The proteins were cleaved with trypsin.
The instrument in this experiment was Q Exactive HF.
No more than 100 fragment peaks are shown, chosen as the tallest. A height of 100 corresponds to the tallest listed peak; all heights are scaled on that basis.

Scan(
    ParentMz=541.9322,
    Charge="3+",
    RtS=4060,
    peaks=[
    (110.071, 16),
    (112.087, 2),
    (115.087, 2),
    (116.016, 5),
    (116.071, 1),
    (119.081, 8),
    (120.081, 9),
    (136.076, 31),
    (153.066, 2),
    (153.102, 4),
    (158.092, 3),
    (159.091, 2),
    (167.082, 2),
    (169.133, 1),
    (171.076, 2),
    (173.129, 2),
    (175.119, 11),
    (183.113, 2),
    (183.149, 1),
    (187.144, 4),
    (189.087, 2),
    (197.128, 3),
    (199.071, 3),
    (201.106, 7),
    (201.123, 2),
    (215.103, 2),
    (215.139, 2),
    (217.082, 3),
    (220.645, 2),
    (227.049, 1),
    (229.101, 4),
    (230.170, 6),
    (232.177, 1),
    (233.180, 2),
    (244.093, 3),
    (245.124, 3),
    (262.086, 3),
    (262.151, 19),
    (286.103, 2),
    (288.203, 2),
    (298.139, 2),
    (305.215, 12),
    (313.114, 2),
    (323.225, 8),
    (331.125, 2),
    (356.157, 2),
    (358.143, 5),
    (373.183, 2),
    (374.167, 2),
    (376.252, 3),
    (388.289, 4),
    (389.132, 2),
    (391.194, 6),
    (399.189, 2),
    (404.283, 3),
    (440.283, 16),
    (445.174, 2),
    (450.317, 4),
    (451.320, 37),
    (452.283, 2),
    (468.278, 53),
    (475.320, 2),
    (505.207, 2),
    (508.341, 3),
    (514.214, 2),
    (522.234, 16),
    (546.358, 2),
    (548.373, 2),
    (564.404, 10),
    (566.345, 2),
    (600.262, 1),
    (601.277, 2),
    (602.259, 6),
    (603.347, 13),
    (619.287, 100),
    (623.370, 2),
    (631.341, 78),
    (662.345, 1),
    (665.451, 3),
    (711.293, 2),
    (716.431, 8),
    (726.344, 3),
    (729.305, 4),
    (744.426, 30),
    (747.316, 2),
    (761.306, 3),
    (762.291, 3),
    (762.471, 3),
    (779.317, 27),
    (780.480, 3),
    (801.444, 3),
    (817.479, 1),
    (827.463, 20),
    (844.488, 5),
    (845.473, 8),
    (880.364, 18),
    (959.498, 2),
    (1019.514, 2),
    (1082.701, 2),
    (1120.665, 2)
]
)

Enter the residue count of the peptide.
Residues: 10.

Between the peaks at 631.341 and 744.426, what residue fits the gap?
For a gap of 113.085, the match is leucine or isoleucine (L/I), with residue mass 113.084.

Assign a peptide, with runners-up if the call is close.
1. [TMTpro]-YYLTC[Carbamidomethyl]PMESR [almost certain]

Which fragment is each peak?
112.087 (Imm-R-NH3); 136.076 (Imm-Y); 158.092 (y1-NH3); 175.119 (y1); 187.144 (internal LT-CO); 189.087 (internal ES-CO); 197.128 (internal LT-H2O); 199.071 (internal ES-H2O); 201.106 (internal PM-CO); 215.139 (internal LT); 217.082 (internal ES); 229.101 (internal PM); 245.124 (y2-NH3); 262.086 (internal TC[Carbamidomethyl]); 262.151 (y2); 305.215 (intact tag); 358.143 (internal PME); 373.183 (y3-H2O); 374.167 (y3-NH3); 389.132 (internal C[Carbamidomethyl]PM); 391.194 (y3); 440.283 (a1); 445.174 (internal PMES); 468.278 (b1); 505.207 (y4-NH3); 522.234 (y4); 601.277 (y5-H2O); 602.259 (y5-NH3); 603.347 (a2); 619.287 (y5); 631.341 (b2); 716.431 (a3); 744.426 (b3); 761.306 (y6-H2O); 762.291 (y6-NH3); 779.317 (y6); 817.479 (a4); 827.463 (b4-H2O); 845.473 (b4); 880.364 (y7)